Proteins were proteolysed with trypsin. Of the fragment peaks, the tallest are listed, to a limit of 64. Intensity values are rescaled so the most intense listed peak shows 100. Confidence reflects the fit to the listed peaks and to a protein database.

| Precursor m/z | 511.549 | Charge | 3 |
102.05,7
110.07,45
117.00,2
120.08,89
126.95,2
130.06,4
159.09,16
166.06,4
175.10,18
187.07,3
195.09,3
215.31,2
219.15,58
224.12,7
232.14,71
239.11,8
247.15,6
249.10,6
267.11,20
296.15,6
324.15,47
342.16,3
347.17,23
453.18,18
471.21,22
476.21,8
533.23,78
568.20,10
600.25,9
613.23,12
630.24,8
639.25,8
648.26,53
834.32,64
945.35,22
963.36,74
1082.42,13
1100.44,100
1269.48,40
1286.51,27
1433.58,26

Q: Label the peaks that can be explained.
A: 102.05 (immonium E); 110.07 (immonium H); 120.08 (immonium F); 187.07 (int EG); 219.15 (a2); 232.14 (y2); 239.11 (int HE-CO); 247.15 (b2); 249.10 (int HE-H2O); 267.11 (int HE); 296.15 (int WH-CO); 324.15 (int WH); 347.17 (y3); 471.21 (int FWH); 476.21 (y4); 533.23 (y5); 600.25 (int FWHE); 648.26 (y6); 834.32 (y8); 945.35 (y9-H2O); 963.36 (y9); 1082.42 (y10-H2O); 1100.44 (y10); 1269.48 (y11-NH3); 1286.51 (y11); 1433.58 (y12)

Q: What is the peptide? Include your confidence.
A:
- VFWHEGEN(+0.98)GEDGR | very high

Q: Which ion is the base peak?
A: The annotation at m/z 1100.44 is y10, which stands for the last 10 residues (HEGENGEDGR), charge 1+.